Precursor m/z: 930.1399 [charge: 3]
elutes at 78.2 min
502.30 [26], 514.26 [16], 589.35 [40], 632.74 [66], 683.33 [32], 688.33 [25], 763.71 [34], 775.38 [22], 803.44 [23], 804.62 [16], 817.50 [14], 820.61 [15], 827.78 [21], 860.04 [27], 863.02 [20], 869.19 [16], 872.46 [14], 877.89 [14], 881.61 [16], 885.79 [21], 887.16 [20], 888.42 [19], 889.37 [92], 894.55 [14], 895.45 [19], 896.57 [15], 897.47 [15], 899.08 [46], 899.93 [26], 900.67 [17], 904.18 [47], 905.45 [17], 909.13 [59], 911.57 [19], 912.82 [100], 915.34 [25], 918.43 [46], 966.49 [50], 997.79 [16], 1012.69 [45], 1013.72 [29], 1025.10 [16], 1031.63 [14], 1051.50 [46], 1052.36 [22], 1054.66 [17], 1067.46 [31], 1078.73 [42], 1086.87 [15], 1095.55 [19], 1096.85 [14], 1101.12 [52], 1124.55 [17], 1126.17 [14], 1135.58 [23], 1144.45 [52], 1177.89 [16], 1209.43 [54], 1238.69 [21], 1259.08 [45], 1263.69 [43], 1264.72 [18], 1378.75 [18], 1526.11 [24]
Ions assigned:
* 889.37 = y16^2
* 1144.45 = b21^2
* 966.49 = y8
* 1051.50 = b19^2
* 1012.69 = b9
* 1263.69 = y11
* 589.35 = y5
* 763.71 = b14^2
* 1013.72 = b9 M+1
* 502.30 = y4
* 688.33 = y6
* 803.44 = y7
* 1095.55 = y9
* 1264.72 = y11 M+1
* 1378.75 = y12
* 881.61 = b8-H2O
* 1031.63 = y19^2
Peptide matches:
1) YK[+57.0215]PAPLATLPSTLDPAEYDVSPETR 20%
2) [+57.0215]-YKPAPLATLPSTLDPAEYDVSPETR 15%
The fragments leave the site open.

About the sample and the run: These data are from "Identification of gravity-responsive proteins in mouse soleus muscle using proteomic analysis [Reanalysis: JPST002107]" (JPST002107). The sample was obtained from Mus musculus. Conditions of this sample: strain: C57BL/6J; material: soleus muscle; treatment: hindlimb unloading. The proteins had been digested by trypsin. MS used: LTQ Orbitrap Elite. Fragment m/z values are accurate only to about 0.5.